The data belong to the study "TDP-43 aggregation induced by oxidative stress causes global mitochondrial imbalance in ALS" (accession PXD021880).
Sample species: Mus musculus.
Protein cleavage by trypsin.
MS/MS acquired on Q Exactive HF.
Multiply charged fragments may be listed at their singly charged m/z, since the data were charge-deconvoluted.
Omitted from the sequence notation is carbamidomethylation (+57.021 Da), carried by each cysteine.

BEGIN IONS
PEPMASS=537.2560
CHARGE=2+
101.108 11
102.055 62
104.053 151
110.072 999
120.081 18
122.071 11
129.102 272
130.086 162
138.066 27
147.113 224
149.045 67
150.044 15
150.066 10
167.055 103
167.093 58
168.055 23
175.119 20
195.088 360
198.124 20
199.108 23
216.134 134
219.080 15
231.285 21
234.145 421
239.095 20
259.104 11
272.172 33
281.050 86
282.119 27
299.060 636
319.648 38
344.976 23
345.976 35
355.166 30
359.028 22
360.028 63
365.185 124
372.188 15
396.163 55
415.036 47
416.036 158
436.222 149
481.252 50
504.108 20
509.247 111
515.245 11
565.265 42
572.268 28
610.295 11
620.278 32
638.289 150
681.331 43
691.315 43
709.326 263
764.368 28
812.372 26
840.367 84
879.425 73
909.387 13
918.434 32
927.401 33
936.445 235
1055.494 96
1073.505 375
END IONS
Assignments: no assignments
Proposed peptide: no reliable match